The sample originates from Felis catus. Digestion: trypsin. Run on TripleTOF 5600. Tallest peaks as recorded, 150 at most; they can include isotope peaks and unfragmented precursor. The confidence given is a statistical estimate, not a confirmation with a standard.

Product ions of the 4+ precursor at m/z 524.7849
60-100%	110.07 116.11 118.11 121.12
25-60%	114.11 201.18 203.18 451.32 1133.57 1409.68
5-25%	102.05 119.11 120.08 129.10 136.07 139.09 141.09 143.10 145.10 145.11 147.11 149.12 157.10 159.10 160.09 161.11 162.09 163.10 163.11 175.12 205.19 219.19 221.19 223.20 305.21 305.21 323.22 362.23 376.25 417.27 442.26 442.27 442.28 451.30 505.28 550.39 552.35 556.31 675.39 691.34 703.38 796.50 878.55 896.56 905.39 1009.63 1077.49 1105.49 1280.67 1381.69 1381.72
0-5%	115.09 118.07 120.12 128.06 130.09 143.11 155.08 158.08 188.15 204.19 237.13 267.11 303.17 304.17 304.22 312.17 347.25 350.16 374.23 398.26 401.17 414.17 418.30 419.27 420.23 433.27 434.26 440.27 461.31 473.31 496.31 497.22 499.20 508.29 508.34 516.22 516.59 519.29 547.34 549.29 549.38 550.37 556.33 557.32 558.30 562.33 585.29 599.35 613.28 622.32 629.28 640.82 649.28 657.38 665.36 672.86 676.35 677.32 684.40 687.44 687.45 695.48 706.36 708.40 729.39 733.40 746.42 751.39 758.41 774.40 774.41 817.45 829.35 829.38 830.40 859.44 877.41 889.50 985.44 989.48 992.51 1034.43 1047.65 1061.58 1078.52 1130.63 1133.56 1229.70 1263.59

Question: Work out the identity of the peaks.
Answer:
ion	m/z
immonium E	102.05
immonium H	110.07
reporter	114.11
reporter	116.11
reporter	118.11
reporter	119.11
reporter	120.12
reporter	121.12
cleaved tag	305.21
b1	376.25
internal DRE	401.17
y1	451.32
b2	505.28
y2	550.39
b7-H2O^2	558.30
b8^2	640.82
y3	687.45
b4	733.40
b5	889.50
b7	1133.57
b8-NH3	1263.59
a9	1381.69
b9	1409.68

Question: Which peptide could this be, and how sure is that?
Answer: [iTRAQ8plex]-AELDREDFEHVK[iTRAQ8plex]
Match probability: 99%

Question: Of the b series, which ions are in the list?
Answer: b1, b2, b4, b5, b7, b8 and b9.

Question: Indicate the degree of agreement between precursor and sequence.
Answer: Using the theoretical m/z of 524.7863, one obtains an error of -2.6 ppm.

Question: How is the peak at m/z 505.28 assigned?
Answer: m/z 505.28 is assigned as b2, that is, the first 2 residues (AE), charge 1+.

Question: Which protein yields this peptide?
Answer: Cadherin-1 (CDH1, A0ABI7W4I5), residues 523 to 534.